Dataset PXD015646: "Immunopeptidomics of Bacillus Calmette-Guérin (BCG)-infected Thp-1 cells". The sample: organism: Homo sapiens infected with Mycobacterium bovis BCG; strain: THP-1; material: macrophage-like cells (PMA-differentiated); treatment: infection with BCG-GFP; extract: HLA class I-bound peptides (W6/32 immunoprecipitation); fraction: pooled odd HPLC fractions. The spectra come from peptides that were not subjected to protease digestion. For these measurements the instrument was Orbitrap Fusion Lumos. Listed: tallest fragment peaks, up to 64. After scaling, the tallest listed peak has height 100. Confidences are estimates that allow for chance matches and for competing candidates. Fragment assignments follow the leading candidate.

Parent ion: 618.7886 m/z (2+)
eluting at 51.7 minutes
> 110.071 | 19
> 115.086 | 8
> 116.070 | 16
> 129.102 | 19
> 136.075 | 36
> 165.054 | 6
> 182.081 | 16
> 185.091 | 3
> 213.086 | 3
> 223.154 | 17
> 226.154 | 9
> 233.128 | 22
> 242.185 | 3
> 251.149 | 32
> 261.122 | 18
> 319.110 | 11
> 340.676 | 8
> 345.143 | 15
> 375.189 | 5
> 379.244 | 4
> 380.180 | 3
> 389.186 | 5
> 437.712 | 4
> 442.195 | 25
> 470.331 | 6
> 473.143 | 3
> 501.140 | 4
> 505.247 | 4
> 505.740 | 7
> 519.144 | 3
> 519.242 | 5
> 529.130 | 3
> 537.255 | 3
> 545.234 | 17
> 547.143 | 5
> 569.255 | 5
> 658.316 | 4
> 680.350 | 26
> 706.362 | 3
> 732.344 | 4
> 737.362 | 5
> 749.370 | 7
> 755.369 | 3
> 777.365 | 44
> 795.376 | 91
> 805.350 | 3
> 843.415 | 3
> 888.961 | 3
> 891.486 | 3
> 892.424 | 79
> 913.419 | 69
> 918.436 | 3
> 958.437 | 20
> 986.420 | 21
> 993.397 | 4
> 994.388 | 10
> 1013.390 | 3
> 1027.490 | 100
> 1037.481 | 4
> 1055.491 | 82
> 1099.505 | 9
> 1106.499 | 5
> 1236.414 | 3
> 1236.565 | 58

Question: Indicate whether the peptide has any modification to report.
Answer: No modifications to list.

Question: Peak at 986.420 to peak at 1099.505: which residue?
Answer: The residue matching the gap of 113.085 is leucine or isoleucine (L/I), residue mass 113.084.

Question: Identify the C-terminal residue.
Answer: That is tyrosine (Y).

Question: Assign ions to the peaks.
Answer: a8 (1027.490), b6 (795.376), b8 (1055.491), b7 (892.424), precursor (1236.565), b6-H2O (777.365), imm. Y (136.075), b2 (251.149), b5 (680.350), y3 (442.195), PY-CO internal (233.128), y7 (986.420), imm. H (110.071), PY internal (261.122), a2 (223.154), KWDD internal (545.234), y1 (182.081), y2 (345.143), y8 (1099.505), b5 2+ (340.676), b6-H2O 2+ (389.186), b8-H2O 2+ (519.242), b7-H2O 2+ (437.712), b8-H2O (1037.481), b3 (379.244), DP-CO internal (185.091), LK internal (242.185), DP internal (213.086)

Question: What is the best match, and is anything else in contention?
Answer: HLKWDDPYY (confidence 99%)

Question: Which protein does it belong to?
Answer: Rho GTPase-activating protein 1 (ARHGAP1, Q07960, Homo sapiens), residues 57 to 65.

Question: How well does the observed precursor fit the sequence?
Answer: Compared with the calculated m/z (618.7878), the error amounts to +1.2 ppm.

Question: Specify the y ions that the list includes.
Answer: y1, y2, y3, y7 and y8.